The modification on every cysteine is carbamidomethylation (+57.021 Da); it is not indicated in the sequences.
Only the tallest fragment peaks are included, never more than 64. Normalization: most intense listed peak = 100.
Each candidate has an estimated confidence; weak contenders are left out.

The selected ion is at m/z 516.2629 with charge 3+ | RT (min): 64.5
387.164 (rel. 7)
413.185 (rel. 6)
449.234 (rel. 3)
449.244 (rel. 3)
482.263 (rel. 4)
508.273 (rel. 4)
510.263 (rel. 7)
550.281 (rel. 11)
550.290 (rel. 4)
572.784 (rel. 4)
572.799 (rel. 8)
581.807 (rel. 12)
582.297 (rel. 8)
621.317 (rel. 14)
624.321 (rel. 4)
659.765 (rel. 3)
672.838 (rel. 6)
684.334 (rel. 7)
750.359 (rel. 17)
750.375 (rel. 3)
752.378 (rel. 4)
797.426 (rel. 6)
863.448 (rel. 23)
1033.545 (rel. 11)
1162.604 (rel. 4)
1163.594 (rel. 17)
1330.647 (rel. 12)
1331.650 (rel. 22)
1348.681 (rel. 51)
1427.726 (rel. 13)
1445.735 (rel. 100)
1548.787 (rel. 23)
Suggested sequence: TPWEAVLEATHHR (99%)
Elemental formula: C69H103N21O20 | Intensity explained: 80% | Bonds covered: 9 of 12 | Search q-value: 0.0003 | Observed mass: 1545.767 Da
Peaks accounted for:
387.164 internal-WEA
413.185 internal-PWE
449.234 y3
508.273 y9-H2O²⁺
510.263 p-H2O³⁺
550.281 y4
572.799 y10-H2O²⁺
581.807 y10²⁺
621.317 y5
684.334 b6
750.359 y6
797.426 b7
863.448 y7
1033.545 y9
1162.604 y10
1330.647 y11-H2O
1331.650 y11-NH3
1348.681 y11
1427.726 y12-H2O
1445.735 y12

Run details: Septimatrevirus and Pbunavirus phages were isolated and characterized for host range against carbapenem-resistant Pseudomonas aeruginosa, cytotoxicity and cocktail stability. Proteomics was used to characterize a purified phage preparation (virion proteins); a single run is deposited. Enzyme used for proteolysis: trypsin. These spectra were measured on timsTOF HT.